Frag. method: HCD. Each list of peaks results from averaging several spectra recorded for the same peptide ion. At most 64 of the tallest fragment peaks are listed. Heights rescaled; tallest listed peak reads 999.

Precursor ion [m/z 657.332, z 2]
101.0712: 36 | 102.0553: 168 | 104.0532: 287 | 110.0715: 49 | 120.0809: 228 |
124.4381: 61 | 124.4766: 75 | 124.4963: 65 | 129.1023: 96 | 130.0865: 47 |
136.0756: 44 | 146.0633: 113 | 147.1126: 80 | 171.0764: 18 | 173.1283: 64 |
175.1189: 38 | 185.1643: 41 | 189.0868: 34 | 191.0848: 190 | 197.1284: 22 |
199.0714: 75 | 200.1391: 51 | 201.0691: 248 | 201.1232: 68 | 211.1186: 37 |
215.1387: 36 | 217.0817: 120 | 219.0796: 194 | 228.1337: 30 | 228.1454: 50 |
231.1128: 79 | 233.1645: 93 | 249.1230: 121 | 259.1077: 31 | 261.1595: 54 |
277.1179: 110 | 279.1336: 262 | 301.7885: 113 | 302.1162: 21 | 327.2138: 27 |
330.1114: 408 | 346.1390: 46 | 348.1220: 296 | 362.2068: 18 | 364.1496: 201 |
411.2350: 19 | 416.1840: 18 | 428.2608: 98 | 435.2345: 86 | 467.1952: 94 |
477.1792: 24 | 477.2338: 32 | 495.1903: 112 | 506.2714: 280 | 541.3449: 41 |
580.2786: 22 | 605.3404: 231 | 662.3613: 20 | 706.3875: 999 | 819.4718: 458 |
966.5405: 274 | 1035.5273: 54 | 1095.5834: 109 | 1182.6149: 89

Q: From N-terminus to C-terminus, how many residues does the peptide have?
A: Residues: 11.

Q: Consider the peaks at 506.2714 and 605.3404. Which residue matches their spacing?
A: The gap amounts to 99.0690; the matching residue is valine (V) at residue mass 99.0684.

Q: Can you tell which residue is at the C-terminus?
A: Tyrosine, Y.

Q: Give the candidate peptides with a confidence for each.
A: MSEFITVARPY
Reliability: very strong

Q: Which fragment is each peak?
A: 102.06 = immonium E, 104.05 = immonium M, 120.08 = immonium F, 136.08 = immonium Y, 173.13 = internal-TV-CO, 189.09 = internal-SE-CO, 191.08 = a2, 197.13 = internal-IT-H2O, 199.07 = internal-SE-H2O, 201.07 = b2-H2O, 201.12 = internal-TV, 215.14 = internal-IT, 217.08 = internal-SE, 219.08 = b2, 228.15 = internal-AR, 233.16 = internal-FI-CO, 249.12 = internal-EF-CO, 259.11 = internal-EF-H2O, 261.16 = internal-FI, 277.12 = internal-EF, 279.13 = y2, 327.21 = internal-VAR, 330.11 = b3-H2O, 346.14 = internal-SEF-H2O, 348.12 = b3, 362.21 = internal-FIT, 364.15 = internal-SEF, 428.26 = internal-TVAR, 435.23 = y3, 467.20 = a4, 477.18 = b4-H2O, 477.23 = internal-SEFI, 495.19 = b4, 506.27 = y4, 605.34 = y5, 706.39 = y6, 819.47 = y7, 966.54 = y8, 1035.53 = b9, 1095.58 = y9, 1182.61 = y10

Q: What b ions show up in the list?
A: b2, b3, b4 and b9.

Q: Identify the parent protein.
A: ATP synthase subunit delta (atpH, P0ABA4), residues 1 to 11.

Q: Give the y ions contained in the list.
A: y2, y3, y4, y5, y6, y7, y8, y9 and y10.